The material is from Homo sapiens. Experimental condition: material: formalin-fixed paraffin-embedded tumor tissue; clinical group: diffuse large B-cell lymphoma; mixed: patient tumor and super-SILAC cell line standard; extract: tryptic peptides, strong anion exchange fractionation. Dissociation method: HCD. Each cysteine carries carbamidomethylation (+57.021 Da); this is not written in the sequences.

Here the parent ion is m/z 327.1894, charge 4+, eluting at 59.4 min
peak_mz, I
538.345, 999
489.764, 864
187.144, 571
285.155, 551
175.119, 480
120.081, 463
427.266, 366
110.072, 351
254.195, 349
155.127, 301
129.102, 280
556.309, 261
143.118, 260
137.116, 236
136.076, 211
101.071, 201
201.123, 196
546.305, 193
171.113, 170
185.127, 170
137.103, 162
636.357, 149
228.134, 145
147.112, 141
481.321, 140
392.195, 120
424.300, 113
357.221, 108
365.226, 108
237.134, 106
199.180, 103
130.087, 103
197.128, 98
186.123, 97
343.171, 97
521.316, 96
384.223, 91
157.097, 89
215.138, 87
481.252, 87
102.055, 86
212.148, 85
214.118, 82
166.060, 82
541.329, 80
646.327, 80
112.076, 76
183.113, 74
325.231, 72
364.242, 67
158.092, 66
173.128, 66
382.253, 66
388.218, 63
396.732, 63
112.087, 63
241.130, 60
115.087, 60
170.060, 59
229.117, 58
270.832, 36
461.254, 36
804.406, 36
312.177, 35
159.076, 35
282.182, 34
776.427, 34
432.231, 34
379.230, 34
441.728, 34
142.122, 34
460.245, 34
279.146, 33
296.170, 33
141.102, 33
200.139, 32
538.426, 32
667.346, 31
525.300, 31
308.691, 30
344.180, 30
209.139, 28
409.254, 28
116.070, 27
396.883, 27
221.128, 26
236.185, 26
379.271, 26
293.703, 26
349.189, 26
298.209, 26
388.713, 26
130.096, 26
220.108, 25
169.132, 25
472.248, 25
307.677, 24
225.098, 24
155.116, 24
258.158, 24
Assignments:
175.119 → y1 +R
312.177 → y2 +H
636.357 → y5 +PVQ
396.732 → y6(2+) +R
461.254 → y7(2+) +E
489.764 → y8(2+) +G
546.305 → y9(2+) +L
215.138 → b2 +TL
384.223 → b7(2+)
158.092 → y1-NH3
388.218 → y6-NH3(2+)
481.252 → y8-NH3(2+)
197.128 → b2-H2O
187.144 → a2
343.171 → int(GER)
101.071 → imm Q
102.055 → imm E
110.072 → imm H
112.087 → imm R-NH3
Plausible peptides: {"TLLGERPVQHR": "99%"}
Molecular formula: C56H96N20O16 | Calculated mass: 1304.7313 Da | Explained intensity: 30% | Backbone bonds with an ion: 8 of 10 | Organism: Homo sapiens | Observed mass: 1304.728 Da | Residues whose order the peaks leave open: T1-L2, V8-Q9